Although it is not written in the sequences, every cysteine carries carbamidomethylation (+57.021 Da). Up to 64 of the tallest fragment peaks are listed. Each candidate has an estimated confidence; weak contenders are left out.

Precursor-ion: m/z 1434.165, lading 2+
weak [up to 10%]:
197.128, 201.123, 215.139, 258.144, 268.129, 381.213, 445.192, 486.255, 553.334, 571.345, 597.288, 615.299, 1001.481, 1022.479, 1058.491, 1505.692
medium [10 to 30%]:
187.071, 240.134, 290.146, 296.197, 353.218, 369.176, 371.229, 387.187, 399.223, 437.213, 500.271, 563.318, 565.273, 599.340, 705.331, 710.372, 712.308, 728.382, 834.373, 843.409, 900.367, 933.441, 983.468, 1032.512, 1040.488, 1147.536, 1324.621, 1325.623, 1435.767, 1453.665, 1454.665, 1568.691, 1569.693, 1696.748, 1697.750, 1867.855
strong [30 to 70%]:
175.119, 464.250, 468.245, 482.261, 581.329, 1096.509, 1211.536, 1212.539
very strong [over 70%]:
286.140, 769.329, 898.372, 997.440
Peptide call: EGVITVEDGTGLQDELDVVEGM(+15.99)QFDR
Conf.: almost certain, 99%
Runners-up: none in contention
PTMs: oxidation on M22; Formula: C120H191N31O48S; Calculated monoisotopic mass: 2866.3178 Da; Matched intensity: 80%; Bond coverage: 23 of 25; Order not fixed by the main ion series: E1-G2, G9-T10
Peaks accounted for: 175.119 -> y1, 187.071 -> b2, 197.128 -> int IT-H2O, 201.123 -> int TV, 215.139 -> int IT, 258.144 -> a3, 268.129 -> b3-H2O, 286.140 -> b3, 290.146 -> y2, 371.229 -> a4, 381.213 -> b4-H2O, 399.223 -> b4, 437.213 -> y3, 445.192 -> int TVED, 482.261 -> b5-H2O, 500.271 -> b5, 565.273 -> y4, 571.345 -> a6, 581.329 -> b6-H2O, 599.340 -> b6, 705.331 -> y6-CH4SO, 710.372 -> b7-H2O, 712.308 -> y5, 728.382 -> b7, 769.329 -> y6, 834.373 -> y7-CH4SO, 843.409 -> b8, 898.372 -> y7, 933.441 -> y8-CH4SO, 983.468 -> b10-H2O, 997.440 -> y8, 1001.481 -> b10, 1032.512 -> y9-CH4SO, 1040.488 -> b11-H2O, 1058.491 -> b11, 1096.509 -> y9, 1147.536 -> y10-CH4SO, 1211.536 -> y10, 1212.539 -> y10 isotope, 1324.621 -> y11, 1325.623 -> y11 isotope, 1453.665 -> y12, 1454.665 -> y12 isotope, 1568.691 -> y13, 1569.693 -> y13 isotope, 1696.748 -> y14, 1697.750 -> y14 isotope

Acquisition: Proteins were subjected to digestion with trypsin. Precursors were fragmented using HCD; instrument: Orbitrap Exploris 480.